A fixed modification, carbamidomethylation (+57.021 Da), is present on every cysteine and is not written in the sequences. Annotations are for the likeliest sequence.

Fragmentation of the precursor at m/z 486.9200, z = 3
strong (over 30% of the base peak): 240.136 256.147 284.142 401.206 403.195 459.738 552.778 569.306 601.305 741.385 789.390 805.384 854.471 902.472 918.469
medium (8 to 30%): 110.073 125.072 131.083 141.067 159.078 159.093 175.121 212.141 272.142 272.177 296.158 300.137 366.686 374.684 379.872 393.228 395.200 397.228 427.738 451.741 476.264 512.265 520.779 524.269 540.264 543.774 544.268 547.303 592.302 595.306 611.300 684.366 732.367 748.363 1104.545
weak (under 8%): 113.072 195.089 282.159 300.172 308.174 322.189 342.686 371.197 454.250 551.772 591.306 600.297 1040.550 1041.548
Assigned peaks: 110.073 immonium H, 131.083 a2, 141.067 b2-H2O, 159.078 b2, 159.093 immonium W, 175.121 y1, 195.089 internal GH, 240.136 b3-H2O, 256.147 internal PW-CO, 272.177 internal WL-CO, 284.142 internal PW, 300.172 internal WL, 308.174 internal LGH, 322.189 y2, 342.686 y6-CH4SO 2+, 371.197 y7-CH4SO 2+, 374.684 y6 2+, 393.228 y3, 397.228 internal PWL, 401.206 y10 3+, 403.195 y7 2+, 427.738 y8-CH4SO 2+, 454.250 internal PWLG, 459.738 y8 2+, 476.264 y4-CH4SO, 520.779 y9-CH4SO 2+, 540.264 y4, 544.268 y9-NH3 2+, 547.303 y5-CH4SO, 552.778 y9 2+, 569.306 y10-CH4SO 2+, 591.306 internal PWLGH, 601.305 y10 2+, 611.300 y5, 684.366 y6-CH4SO, 741.385 y7-CH4SO, 748.363 y6, 805.384 y7, 854.471 y8-CH4SO, 918.469 y8, 1040.550 y9-CH4SO, 1041.548 y9-CH4SO isotope, 1104.545 y9
Match: GTVPWLGHAM[+15.9949]AFR
Probability: 99%
Error: +9.8 ppm
Source protein: 7-alpha-hydroxycholest-4-en-3-one 12-alpha-hydroxylase (CYP8B1, Q9UNU6)
Precursor neutral mass: 1457.738 Da

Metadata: The sample is from Homo sapiens. enzyme=trypsin. Note that fragmentation was by HCD.